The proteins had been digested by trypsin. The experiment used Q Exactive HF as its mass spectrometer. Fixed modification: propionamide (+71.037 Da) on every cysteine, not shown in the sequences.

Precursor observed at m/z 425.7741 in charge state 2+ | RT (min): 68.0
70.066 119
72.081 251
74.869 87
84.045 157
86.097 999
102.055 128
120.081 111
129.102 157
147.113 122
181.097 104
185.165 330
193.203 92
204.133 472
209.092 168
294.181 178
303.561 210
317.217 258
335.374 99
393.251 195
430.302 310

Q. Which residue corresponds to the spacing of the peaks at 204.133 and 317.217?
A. Taking the difference yields 113.084, in agreement with leucine or isoleucine (L/I), residue mass 113.084.

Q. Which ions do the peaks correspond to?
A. 86.097 [Imm-L/I], 204.133 [y2], 430.302 [y4], 317.217 [y3], 72.081 [Imm-V], 294.181 [a3], 209.092 [b2], 129.102 [y1-H2O], 84.045 [a1], 147.113 [y1], 70.066 [Imm-P], 181.097 [a2]

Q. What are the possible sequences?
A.
1) (pyro)-QPLVIIGK	firm

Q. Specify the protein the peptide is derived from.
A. 2-hydroxyacyl-CoA lyase 1 (HACL1, F1MVP8), residues 218 to 225.

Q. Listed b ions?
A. b2.

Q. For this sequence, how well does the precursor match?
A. theoretical_mz=425.7735; error=+1.5 ppm.

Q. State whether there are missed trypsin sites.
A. Count: 0.